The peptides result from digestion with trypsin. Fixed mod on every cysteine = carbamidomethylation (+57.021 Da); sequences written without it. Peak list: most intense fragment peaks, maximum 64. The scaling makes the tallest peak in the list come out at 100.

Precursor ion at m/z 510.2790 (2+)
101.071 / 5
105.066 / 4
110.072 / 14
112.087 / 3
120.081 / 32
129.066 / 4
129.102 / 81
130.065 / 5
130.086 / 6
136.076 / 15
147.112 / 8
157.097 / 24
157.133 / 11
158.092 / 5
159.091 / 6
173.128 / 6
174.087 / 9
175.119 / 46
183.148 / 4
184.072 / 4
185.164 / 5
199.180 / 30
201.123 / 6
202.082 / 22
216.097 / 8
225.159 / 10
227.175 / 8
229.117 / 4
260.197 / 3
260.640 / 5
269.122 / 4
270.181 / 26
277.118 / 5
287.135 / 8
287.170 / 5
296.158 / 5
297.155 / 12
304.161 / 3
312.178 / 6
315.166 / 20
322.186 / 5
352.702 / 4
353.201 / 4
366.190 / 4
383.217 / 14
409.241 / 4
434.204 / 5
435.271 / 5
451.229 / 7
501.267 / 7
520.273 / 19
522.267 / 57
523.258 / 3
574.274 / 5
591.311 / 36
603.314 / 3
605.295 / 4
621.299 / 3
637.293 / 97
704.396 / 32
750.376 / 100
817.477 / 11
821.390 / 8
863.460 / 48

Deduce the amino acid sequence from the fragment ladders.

The precursor m/z of 510.2790 at charge 2+ translates to a neutral mass of 1018.543 Da.

Here is the y series, read from the C-terminus and starting from water plus a proton (19.018):
y1 175.119: +156.101 = R
y2 304.161: +129.042 = E
y3 451.229: +147.068 = F
y4 522.267: +71.038 = A
y5 637.293: +115.026 = maybe D
y6 750.376: +113.083 = L/I
y7 863.460: +113.084 = L/I
Final y -> MH+: 156.09 = possibly R, or G + V

The b-ion series, read from the N-terminus, with a start of 1.007 (one proton):
b ion 157.097: +156.090 = possibly R, or G + V
b ion 270.181: +113.084 = L/I

What the steps support is [156.090]LL[115.026]AFER; they leave the rest open. Read L as L or I.

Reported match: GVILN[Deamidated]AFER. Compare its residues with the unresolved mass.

Gap 156.090 -> GV (156.090)
Gap 115.026 -> N[Deamidated] (115.027)
The peptide's calculated mass is 1018.545 Da.

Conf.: 0.99
Peaks accounted for:
175.12 → y1 +R
304.16 → y2 +E
451.23 → y3 +F
522.27 → y4 +A
637.29 → y5 +N[Deamidated]
750.38 → y6 +L
863.46 → y7 +I
157.10 → b2 +GV
270.18 → b3 +I
158.09 → y1-NH3
287.14 → y2-NH3
434.20 → y3-NH3
129.10 → a2
199.18 → internal-IL-CO
201.12 → internal-LN[Deamidated]-CO
227.18 → internal-IL
229.12 → internal-LN[Deamidated]
277.12 → internal-FE
112.09 → imm(R-NH3)
120.08 → imm(F)